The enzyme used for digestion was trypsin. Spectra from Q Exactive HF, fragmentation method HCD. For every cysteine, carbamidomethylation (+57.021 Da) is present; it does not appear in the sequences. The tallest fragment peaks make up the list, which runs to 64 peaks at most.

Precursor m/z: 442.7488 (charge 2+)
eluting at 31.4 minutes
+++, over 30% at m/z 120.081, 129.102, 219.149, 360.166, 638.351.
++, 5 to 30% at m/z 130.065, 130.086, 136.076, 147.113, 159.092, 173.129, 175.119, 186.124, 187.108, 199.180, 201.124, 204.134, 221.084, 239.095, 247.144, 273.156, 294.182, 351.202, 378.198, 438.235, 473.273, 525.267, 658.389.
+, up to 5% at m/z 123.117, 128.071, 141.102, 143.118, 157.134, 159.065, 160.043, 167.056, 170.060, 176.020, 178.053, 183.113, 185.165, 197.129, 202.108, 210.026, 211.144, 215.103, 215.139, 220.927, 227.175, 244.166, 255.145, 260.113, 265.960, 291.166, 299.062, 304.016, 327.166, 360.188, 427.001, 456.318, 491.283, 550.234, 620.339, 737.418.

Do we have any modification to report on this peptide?
No, none.

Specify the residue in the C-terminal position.
It is phenylalanine (F).

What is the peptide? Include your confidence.
FVLSSGKF
Confidence in the match: very strong, 99%
Other possibilities: nothing close

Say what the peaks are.
294.18 y2
351.20 y3
438.24 y4
525.27 y5
638.35 y6
737.42 y7
247.14 b2
620.34 y6-H2O
219.15 a2
173.13 LS-CO internal
183.11 LS-H2O internal
186.12 GK internal
201.12 LS internal
255.15 SGK-H2O internal
273.16 SGK internal
360.19 SSGK internal
120.08 Imm-F

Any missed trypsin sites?
1 in total, after K7.

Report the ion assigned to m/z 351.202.
Assignment for m/z 351.202: y3, i.e. the last 3 residues (GKF), charge 1+.

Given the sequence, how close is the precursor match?
The calculated value is m/z 442.7475, and the resulting error is +3.0 ppm.